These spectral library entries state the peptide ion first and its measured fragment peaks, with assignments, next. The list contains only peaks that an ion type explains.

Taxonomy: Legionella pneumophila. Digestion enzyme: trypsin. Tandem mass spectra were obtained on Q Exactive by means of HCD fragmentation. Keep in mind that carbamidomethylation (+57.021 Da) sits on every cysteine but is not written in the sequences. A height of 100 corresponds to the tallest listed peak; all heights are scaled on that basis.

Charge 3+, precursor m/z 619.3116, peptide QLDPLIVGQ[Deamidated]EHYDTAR
101.07	32	a1
110.07	33	imm(H)
129.10	18	internal VG-CO
136.08	29	imm(Y)
157.10	11	internal VG
175.12	27	y1
183.15	64	internal PL-CO
185.09	14	internal DP-CO
185.16	26	internal IV-CO
199.18	16	internal LI-CO
201.12	20	internal LD-CO
211.14	84	internal PL
213.09	15	internal DP
213.16	14	internal IV
214.16	78	a2
224.14	31	b2-H2O
225.12	42	b2-NH3
227.18	14	internal LI
229.12	11	internal LD
242.15	23	b2
324.23	41	internal PLI
326.17	58	internal LDP
339.17	75	b3-H2O
340.15	19	b3-NH3
347.20	50	y3
357.18	18	b3
381.68	34	y6^2+
437.20	52	b4-NH3
439.26	26	internal LDPL
446.20	11	y7^2+
462.23	33	y4
500.59	12	y13^3+
539.23	69	y9^2+
549.30	22	b5-H2O
550.29	20	b5-NH3
588.77	97	y10^2+
613.31	39	precursor-H2O^3+
625.29	68	y5
645.31	58	y11^2+
662.39	26	b6-H2O
701.85	16	y12^2+
750.38	39	y13^2+
762.35	48	y6
891.40	30	y7
1020.44	14	y8
1077.46	100	y9
1176.53	77	y10
1289.61	22	y11
Estimated confidence: 0.99